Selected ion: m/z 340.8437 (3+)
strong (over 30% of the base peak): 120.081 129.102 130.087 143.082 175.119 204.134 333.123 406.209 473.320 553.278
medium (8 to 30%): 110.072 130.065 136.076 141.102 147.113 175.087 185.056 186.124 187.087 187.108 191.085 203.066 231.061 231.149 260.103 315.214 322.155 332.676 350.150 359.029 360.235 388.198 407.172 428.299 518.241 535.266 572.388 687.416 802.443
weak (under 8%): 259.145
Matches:
1. SMDDVIK(+57.02)R [probable]
Mods: carbamidomethylation on K7
Formula: C41H73N13O15S
Calculated monoisotopic mass: 1019.5070 Da
Bond coverage: 6 of 7
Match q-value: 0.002
Protein match: Aldehyde dehydrogenase, cytosolic 1 (Aldh1a7, O35945)
Position in protein: 413-420
Organism: Mus musculus
Order not fixed by the main ion series: S1-M2
Identified fragments: 175.119 is y1; 191.085 is a2; 360.235 is y2; 473.320 is y3; 572.388 is y4; 687.416 is y5; 802.443 is y6

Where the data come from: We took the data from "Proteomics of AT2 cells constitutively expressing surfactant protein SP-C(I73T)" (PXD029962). Derived from Mus musculus. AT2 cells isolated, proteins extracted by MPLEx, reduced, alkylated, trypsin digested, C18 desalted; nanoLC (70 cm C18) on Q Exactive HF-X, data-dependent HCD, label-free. Sample conditions: strain: C57BL/6J; material: isolated lung alveolar type 2 cells; genotype: Sftpc I73T knock-in with Emc3 deletion in AT2 cells (I73T/CreERT;Emc3 flox/flox). Proteolytic enzyme: trypsin. Fragmentation method: HCD.